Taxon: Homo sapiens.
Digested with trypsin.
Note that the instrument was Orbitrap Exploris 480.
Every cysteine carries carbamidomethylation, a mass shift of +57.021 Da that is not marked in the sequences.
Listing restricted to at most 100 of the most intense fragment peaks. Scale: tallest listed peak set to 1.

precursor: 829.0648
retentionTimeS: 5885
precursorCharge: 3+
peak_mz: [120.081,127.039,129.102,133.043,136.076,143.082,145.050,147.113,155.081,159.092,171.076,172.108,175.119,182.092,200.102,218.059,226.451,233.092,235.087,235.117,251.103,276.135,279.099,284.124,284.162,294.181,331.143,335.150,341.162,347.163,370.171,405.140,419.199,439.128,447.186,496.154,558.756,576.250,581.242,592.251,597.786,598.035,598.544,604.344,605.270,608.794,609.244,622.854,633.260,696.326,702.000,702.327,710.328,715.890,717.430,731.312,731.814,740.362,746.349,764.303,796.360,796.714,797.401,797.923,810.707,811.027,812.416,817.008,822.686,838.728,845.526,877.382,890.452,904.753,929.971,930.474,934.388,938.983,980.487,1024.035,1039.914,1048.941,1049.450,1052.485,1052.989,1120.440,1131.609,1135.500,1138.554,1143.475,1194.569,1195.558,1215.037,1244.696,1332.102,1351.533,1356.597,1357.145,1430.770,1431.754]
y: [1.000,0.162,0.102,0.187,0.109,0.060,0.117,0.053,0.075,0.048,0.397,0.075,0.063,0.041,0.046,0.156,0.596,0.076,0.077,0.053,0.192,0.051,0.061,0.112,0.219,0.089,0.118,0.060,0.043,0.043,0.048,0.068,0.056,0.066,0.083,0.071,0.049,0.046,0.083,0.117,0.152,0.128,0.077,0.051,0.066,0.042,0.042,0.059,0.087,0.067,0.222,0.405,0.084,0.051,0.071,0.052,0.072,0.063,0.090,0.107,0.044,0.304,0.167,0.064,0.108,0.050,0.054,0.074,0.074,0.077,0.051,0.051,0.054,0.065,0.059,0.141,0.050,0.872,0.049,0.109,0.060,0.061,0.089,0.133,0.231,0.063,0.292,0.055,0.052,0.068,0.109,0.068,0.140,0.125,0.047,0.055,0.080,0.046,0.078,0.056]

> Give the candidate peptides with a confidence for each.
N(deam)YCGLPGEYWLGNDKISQLTR
Match probability: 0.98
Close rivals: n/a

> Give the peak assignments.
133.043  immonium C(cam)
136.076  immonium Y
159.092  immonium W
175.119  y1
251.103  a2
279.099  b2
284.124  int(PGE)
331.143  int(CGL)
439.128  b3
447.186  int(PGEY)
496.154  b4
581.242  a5
604.344  y5
609.244  b5
622.854  y11^2
715.890  y12^2
717.430  y6
746.349  int(PGEYWL)
845.526  y7
890.452  y15^2
929.971  y16-H2O^2
930.474  y16-NH3^2
938.983  y16^2
1024.035  y18^2
1131.609  y10
1244.696  y11
1430.770  y12

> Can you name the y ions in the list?
y1, y5, y6, y7, y10, y11, y12, y15, y16 and y18.

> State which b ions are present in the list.
b2, b3, b4 and b5.

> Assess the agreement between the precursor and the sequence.
The m/z should be 829.0654 in theory, so the error is -0.7 ppm.